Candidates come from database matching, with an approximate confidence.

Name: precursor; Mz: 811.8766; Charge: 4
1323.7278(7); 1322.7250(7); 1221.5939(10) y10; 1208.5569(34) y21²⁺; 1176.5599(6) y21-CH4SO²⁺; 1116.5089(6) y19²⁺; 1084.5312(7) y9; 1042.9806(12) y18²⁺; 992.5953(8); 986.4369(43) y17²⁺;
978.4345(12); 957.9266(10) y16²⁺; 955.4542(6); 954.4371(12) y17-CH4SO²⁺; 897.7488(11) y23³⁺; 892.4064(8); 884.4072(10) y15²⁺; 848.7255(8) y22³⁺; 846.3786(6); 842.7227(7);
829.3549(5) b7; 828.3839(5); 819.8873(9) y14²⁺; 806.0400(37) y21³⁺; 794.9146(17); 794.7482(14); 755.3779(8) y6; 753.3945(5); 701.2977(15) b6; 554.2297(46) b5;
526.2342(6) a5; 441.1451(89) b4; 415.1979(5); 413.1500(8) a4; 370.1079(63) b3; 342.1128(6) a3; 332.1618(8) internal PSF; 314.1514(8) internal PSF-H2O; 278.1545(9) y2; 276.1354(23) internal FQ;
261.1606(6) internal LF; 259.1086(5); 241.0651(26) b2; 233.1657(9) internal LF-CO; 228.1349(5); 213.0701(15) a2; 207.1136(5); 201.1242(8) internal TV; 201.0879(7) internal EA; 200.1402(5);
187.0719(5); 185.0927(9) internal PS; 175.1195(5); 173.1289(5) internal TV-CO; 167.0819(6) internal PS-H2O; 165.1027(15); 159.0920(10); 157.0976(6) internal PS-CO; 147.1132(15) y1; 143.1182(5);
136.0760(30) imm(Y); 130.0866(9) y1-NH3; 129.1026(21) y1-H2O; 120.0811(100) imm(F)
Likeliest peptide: C[Pyro-carbamidomethyl]PEALFQPSFLGM[Oxidation]ESC[Carbamidomethyl]GIHETVYNSIMK
Reliability: 0.75
Measured neutral mass: 3243.477 Da

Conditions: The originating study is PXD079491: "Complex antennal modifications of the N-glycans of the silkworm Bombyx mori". The sample was obtained from Bombyx mori. Protease for the digest: trypsin. Instrument used: Q Exactive HF. Fragmentation used: HCD.